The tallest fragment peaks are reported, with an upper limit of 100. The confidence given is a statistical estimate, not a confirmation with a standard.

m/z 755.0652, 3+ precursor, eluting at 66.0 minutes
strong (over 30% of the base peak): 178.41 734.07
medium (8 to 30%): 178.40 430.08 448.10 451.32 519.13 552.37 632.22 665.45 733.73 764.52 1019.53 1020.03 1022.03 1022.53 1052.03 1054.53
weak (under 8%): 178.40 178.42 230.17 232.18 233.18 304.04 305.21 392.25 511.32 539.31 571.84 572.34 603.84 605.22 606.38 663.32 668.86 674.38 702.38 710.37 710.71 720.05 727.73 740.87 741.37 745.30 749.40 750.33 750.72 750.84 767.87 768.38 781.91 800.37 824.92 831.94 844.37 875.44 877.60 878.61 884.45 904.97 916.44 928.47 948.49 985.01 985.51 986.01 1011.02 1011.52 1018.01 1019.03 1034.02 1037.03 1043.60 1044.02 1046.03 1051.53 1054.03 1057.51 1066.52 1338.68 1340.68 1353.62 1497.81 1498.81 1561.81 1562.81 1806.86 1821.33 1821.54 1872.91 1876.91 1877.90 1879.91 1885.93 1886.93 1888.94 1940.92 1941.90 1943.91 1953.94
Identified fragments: nothing assigned
Match: not identified

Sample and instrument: The sample derives from Homo sapiens. Experimental condition: strain: HCT116; material: cell lysate; extract: soluble fraction after 48-58 °C heat gradient; multiplexed treatments: water control, O-acetyl-ADP-ribose, ADP-ribose, nicotinamide, NAD, AMP (1 mM each). The peptides result from digestion with trypsin. Instrument used: Orbitrap Fusion Lumos. Fragmentation used: HCD.